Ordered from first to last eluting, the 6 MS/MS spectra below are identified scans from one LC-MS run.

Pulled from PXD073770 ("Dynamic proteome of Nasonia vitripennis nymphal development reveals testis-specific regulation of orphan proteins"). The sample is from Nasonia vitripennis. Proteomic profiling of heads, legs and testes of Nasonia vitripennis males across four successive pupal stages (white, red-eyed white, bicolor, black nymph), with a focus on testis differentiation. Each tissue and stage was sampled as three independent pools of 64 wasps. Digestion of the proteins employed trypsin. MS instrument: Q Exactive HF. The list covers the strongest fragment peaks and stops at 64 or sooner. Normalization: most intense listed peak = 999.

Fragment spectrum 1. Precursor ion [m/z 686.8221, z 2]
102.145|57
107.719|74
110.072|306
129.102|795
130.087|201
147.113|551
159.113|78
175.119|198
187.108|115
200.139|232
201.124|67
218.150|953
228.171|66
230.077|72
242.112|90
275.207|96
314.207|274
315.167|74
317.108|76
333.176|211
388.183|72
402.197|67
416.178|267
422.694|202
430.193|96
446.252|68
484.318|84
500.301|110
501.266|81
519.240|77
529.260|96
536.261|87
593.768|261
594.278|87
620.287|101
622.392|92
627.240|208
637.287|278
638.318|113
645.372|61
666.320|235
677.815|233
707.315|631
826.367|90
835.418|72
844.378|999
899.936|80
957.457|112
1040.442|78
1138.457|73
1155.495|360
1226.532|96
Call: VSDNIHSTADDAK
Probability correct: 0.99
Close rivals: none
Calculated mass: 1371.6266 Da; Precursor error: +2.2 ppm; Explained intensity: 81%
Matched peaks:
102.145|57 [n/a]
107.719|74 [n/a]
110.072|306 [imm(H)]
129.102|795 [y1-H2O]
130.087|201 [y1-NH3]
147.113|551 [y1]
159.113|78 [a2]
175.119|198 [n/a]
187.108|115 [b2]
200.139|232 [y2-H2O]
201.124|67 [y2-NH3]
218.150|953 [y2]
228.171|66 [n/a]
230.077|72 [DN internal]
242.112|90 [n/a]
275.207|96 [n/a]
314.207|274 [n/a]
315.167|74 [y3-H2O]
317.108|76 [SDN internal]
333.176|211 [y3]
388.183|72 [a4]
402.197|67 [n/a]
416.178|267 [b4]
422.694|202 [y8++]
430.193|96 [y4-H2O]
446.252|68 [n/a]
484.318|84 [n/a]
500.301|110 [n/a]
501.266|81 [a5]
519.240|77 [y5]
529.260|96 [b5]
536.261|87 [y10++]
593.768|261 [y11++]
594.278|87 [n/a]
620.287|101 [y6]
622.392|92 [n/a]
627.240|208 [n/a]
637.287|278 [y12++]
638.318|113 [n/a]
645.372|61 [n/a]
666.320|235 [b6]
677.815|233 [precursor-H2O++]
707.315|631 [y7]
826.367|90 [y8-H2O]
835.418|72 [n/a]
844.378|999 [y8]
899.936|80 [n/a]
957.457|112 [y9]
1040.442|78 [n/a]
1138.457|73 [b11-NH3]
1155.495|360 [b11]
1226.532|96 [b12]

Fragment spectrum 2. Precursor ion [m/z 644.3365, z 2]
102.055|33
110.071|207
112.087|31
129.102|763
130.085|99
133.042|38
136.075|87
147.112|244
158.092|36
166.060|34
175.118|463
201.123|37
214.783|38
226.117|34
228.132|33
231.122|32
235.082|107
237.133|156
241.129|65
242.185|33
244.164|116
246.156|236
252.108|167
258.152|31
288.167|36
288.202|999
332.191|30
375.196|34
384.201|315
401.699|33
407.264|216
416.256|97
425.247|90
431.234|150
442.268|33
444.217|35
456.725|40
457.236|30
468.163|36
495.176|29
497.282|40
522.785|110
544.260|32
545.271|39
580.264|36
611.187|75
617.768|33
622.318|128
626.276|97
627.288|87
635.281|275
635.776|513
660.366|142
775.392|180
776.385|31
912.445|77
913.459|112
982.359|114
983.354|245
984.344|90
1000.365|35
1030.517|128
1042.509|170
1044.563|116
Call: TRGEVQLEEAR
Probability correct: 0.99
Close rivals: none
Calculated mass: 1286.6579 Da; Precursor error: +0.4 ppm; Explained intensity: 21%
Matched peaks:
102.055|33 [imm(E)]
110.071|207 [n/a]
112.087|31 [imm(R-NH3)]
129.102|763 [n/a]
130.085|99 [n/a]
133.042|38 [n/a]
136.075|87 [n/a]
147.112|244 [n/a]
158.092|36 [y1-NH3]
166.060|34 [n/a]
175.118|463 [y1]
201.123|37 [n/a]
214.783|38 [n/a]
226.117|34 [n/a]
228.132|33 [n/a]
231.122|32 [n/a]
235.082|107 [n/a]
237.133|156 [n/a]
241.129|65 [b2-NH3]
242.185|33 [n/a]
244.164|116 [n/a]
246.156|236 [y2]
252.108|167 [n/a]
258.152|31 [b2]
288.167|36 [n/a]
288.202|999 [n/a]
332.191|30 [n/a]
375.196|34 [y3]
384.201|315 [b7-NH3++]
401.699|33 [n/a]
407.264|216 [n/a]
416.256|97 [n/a]
425.247|90 [n/a]
431.234|150 [n/a]
442.268|33 [n/a]
444.217|35 [b4]
456.725|40 [n/a]
457.236|30 [b8++]
468.163|36 [n/a]
495.176|29 [n/a]
497.282|40 [n/a]
522.785|110 [n/a]
544.260|32 [n/a]
545.271|39 [n/a]
580.264|36 [n/a]
611.187|75 [n/a]
617.768|33 [n/a]
622.318|128 [n/a]
626.276|97 [n/a]
627.288|87 [n/a]
635.281|275 [n/a]
635.776|513 [n/a]
660.366|142 [n/a]
775.392|180 [n/a]
776.385|31 [n/a]
912.445|77 [n/a]
913.459|112 [b8]
982.359|114 [n/a]
983.354|245 [n/a]
984.344|90 [n/a]
1000.365|35 [n/a]
1030.517|128 [y9]
1042.509|170 [b9]
1044.563|116 [n/a]
Likely interfering peptide: QSC(+57.02)HDSGIDIR, charge 2, m/z 644.29; its peaks: y2 288.202, y6 660.366, y7 775.392, y8 912.445, b9 1000.365

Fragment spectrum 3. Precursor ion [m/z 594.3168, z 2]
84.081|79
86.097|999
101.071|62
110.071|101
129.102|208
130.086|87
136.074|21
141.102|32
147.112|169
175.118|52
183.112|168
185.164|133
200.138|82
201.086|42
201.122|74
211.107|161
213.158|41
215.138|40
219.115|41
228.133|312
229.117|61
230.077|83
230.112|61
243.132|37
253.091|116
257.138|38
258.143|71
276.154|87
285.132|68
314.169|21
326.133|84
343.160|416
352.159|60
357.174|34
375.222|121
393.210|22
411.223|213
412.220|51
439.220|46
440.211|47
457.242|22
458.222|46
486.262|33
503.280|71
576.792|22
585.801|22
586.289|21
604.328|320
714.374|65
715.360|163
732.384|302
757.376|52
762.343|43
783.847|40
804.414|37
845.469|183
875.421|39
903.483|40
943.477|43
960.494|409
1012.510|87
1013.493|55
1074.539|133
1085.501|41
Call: LNDLQTQVEK
Probability correct: 0.99
Close rivals: none
Calculated mass: 1186.6194 Da; Precursor error: -0.3 ppm; Explained intensity: 73%
Matched peaks:
84.081|79 [imm(K-NH3)]
86.097|999 [imm(L/I)]
101.071|62 [imm(Q)]
110.071|101 [n/a]
129.102|208 [y1-H2O]
130.086|87 [y1-NH3]
136.074|21 [n/a]
141.102|32 [n/a]
147.112|169 [y1]
175.118|52 [n/a]
183.112|168 [n/a]
185.164|133 [n/a]
200.138|82 [a2]
201.086|42 [n/a]
201.122|74 [DL-CO internal]
211.107|161 [b2-NH3]
213.158|41 [n/a]
215.138|40 [n/a]
219.115|41 [n/a]
228.133|312 [b2]
229.117|61 [DL internal]
230.077|83 [ND internal]
230.112|61 [QT internal]
243.132|37 [n/a]
253.091|116 [n/a]
257.138|38 [n/a]
258.143|71 [y2-H2O]
276.154|87 [y2]
285.132|68 [n/a]
314.169|21 [n/a]
326.133|84 [b3-NH3]
343.160|416 [b3]
352.159|60 [n/a]
357.174|34 [DLQ internal]
375.222|121 [y3]
393.210|22 [n/a]
411.223|213 [n/a]
412.220|51 [n/a]
439.220|46 [b4-NH3]
440.211|47 [n/a]
457.242|22 [n/a]
458.222|46 [DLQT internal]
486.262|33 [n/a]
503.280|71 [y4]
576.792|22 [n/a]
585.801|22 [precursor-NH3++]
586.289|21 [n/a]
604.328|320 [y5]
714.374|65 [y6-H2O]
715.360|163 [y6-NH3]
732.384|302 [y6]
757.376|52 [n/a]
762.343|43 [n/a]
783.847|40 [n/a]
804.414|37 [n/a]
845.469|183 [y7]
875.421|39 [n/a]
903.483|40 [n/a]
943.477|43 [y8-NH3]
960.494|409 [y8]
1012.510|87 [n/a]
1013.493|55 [n/a]
1074.539|133 [y9]
1085.501|41 [n/a]

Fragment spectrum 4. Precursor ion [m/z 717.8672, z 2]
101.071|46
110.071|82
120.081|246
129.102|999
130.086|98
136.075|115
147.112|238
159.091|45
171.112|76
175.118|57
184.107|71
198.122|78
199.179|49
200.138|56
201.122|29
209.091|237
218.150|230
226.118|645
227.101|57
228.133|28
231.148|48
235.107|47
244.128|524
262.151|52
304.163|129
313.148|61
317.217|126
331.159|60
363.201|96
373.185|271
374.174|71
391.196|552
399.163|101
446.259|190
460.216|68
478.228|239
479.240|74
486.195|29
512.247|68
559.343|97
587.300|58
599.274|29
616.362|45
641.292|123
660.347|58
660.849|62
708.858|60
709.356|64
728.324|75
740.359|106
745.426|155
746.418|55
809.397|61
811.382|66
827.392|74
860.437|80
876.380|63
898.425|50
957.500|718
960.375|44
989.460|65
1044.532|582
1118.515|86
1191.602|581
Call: DKFSPDWIEVAK
Probability correct: 0.99
Close rivals: none
Calculated mass: 1433.7191 Da; Precursor error: +0.5 ppm; Explained intensity: 81%
Matched peaks:
101.071|46 [n/a]
110.071|82 [n/a]
120.081|246 [imm(F)]
129.102|999 [y1-H2O]
130.086|98 [y1-NH3]
136.075|115 [n/a]
147.112|238 [y1]
159.091|45 [imm(W)]
171.112|76 [VA internal]
175.118|57 [n/a]
184.107|71 [n/a]
198.122|78 [n/a]
199.179|49 [n/a]
200.138|56 [y2-H2O]
201.122|29 [y2-NH3]
209.091|237 [n/a]
218.150|230 [y2]
226.118|645 [b2-H2O]
227.101|57 [b2-NH3]
228.133|28 [n/a]
231.148|48 [n/a]
235.107|47 [FS internal]
244.128|524 [b2]
262.151|52 [n/a]
304.163|129 [n/a]
313.148|61 [n/a]
317.217|126 [y3]
331.159|60 [n/a]
363.201|96 [a3]
373.185|271 [b3-H2O]
374.174|71 [n/a]
391.196|552 [b3]
399.163|101 [PDW internal]
446.259|190 [y4]
460.216|68 [b4-H2O]
478.228|239 [b4]
479.240|74 [n/a]
486.195|29 [SPDW internal]
512.247|68 [PDWI internal]
559.343|97 [y5]
587.300|58 [y10-H2O++]
599.274|29 [n/a]
616.362|45 [n/a]
641.292|123 [PDWIE internal]
660.347|58 [y11++]
660.849|62 [y11++ isotope]
708.858|60 [precursor-H2O++]
709.356|64 [precursor-NH3++]
728.324|75 [n/a]
740.359|106 [PDWIEV internal]
745.426|155 [y6]
746.418|55 [n/a]
809.397|61 [n/a]
811.382|66 [n/a]
827.392|74 [n/a]
860.437|80 [n/a]
876.380|63 [b7]
898.425|50 [n/a]
957.500|718 [y8]
960.375|44 [n/a]
989.460|65 [b8]
1044.532|582 [y9]
1118.515|86 [b9]
1191.602|581 [y10]

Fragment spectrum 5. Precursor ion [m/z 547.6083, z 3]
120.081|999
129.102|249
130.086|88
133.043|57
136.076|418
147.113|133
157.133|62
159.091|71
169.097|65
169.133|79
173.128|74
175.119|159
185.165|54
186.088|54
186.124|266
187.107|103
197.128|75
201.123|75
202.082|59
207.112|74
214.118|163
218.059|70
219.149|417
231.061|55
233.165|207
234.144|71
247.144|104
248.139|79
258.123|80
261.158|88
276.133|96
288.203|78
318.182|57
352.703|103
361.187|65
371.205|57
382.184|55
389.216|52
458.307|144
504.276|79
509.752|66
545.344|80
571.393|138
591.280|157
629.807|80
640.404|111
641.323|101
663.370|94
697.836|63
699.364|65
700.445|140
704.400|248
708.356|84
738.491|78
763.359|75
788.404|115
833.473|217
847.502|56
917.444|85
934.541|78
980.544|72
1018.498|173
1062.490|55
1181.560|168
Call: FVNVYTEFHELSR
Probability correct: 0.99
Close rivals: none
Calculated mass: 1639.7995 Da; Precursor error: +2.2 ppm; Explained intensity: 39%
Matched peaks:
120.081|999 [imm(F)]
129.102|249 [n/a]
130.086|88 [n/a]
133.043|57 [n/a]
136.076|418 [imm(Y)]
147.113|133 [n/a]
157.133|62 [n/a]
159.091|71 [n/a]
169.097|65 [n/a]
169.133|79 [n/a]
173.128|74 [n/a]
175.119|159 [y1]
185.165|54 [n/a]
186.088|54 [n/a]
186.124|266 [n/a]
187.107|103 [n/a]
197.128|75 [n/a]
201.123|75 [n/a]
202.082|59 [n/a]
207.112|74 [n/a]
214.118|163 [n/a]
218.059|70 [n/a]
219.149|417 [a2]
231.061|55 [n/a]
233.165|207 [n/a]
234.144|71 [n/a]
247.144|104 [b2]
248.139|79 [n/a]
258.123|80 [n/a]
261.158|88 [n/a]
276.133|96 [n/a]
288.203|78 [n/a]
318.182|57 [n/a]
352.703|103 [n/a]
361.187|65 [b3]
371.205|57 [n/a]
382.184|55 [n/a]
389.216|52 [n/a]
458.307|144 [n/a]
504.276|79 [y4]
509.752|66 [y8++]
545.344|80 [n/a]
571.393|138 [n/a]
591.280|157 [y9++]
629.807|80 [n/a]
640.404|111 [n/a]
641.323|101 [n/a]
663.370|94 [n/a]
697.836|63 [y11++]
699.364|65 [n/a]
700.445|140 [n/a]
704.400|248 [n/a]
708.356|84 [n/a]
738.491|78 [n/a]
763.359|75 [n/a]
788.404|115 [y6]
833.473|217 [n/a]
847.502|56 [n/a]
917.444|85 [y7]
934.541|78 [n/a]
980.544|72 [n/a]
1018.498|173 [y8]
1062.490|55 [n/a]
1181.560|168 [y9]

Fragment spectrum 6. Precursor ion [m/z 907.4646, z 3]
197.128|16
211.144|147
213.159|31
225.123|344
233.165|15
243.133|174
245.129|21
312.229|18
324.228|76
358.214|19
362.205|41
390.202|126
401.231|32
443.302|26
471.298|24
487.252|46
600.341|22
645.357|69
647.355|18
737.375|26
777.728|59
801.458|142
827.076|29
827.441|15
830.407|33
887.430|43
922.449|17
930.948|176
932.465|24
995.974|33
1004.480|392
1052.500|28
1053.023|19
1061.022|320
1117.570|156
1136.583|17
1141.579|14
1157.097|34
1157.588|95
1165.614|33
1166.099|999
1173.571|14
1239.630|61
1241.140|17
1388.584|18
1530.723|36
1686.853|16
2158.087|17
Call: (+42.01)-SLFPLLFSNWWEELDRPHHVR
Probability correct: 0.99
Close rivals: none
Calculated mass: 2719.3659 Da; Precursor error: +2.2 ppm; Explained intensity: 90%
Matched peaks:
197.128|16 [n/a]
211.144|147 [PL internal]
213.159|31 [n/a]
225.123|344 [b2-H2O]
233.165|15 [n/a]
243.133|174 [b2]
245.129|21 [FP internal]
312.229|18 [n/a]
324.228|76 [PLL internal]
358.214|19 [LFP internal]
362.205|41 [a3]
390.202|126 [b3]
401.231|32 [y6++]
443.302|26 [n/a]
471.298|24 [LFPL internal]
487.252|46 [b4]
600.341|22 [b5]
645.357|69 [y5]
647.355|18 [n/a]
737.375|26 [y11++]
777.728|59 [y18+++]
801.458|142 [y6]
827.076|29 [n/a]
827.441|15 [n/a]
830.407|33 [y12++]
887.430|43 [y13++]
922.449|17 [n/a]
930.948|176 [y14++]
932.465|24 [n/a]
995.974|33 [y15-NH3++]
1004.480|392 [y15++]
1052.500|28 [y16-NH3++]
1053.023|19 [n/a]
1061.022|320 [y16++]
1117.570|156 [y17++]
1136.583|17 [n/a]
1141.579|14 [y9-NH3]
1157.097|34 [y18-H2O++]
1157.588|95 [y18-NH3++]
1165.614|33 [n/a]
1166.099|999 [y18++]
1173.571|14 [n/a]
1239.630|61 [y19++]
1241.140|17 [n/a]
1388.584|18 [n/a]
1530.723|36 [n/a]
1686.853|16 [n/a]
2158.087|17 [n/a]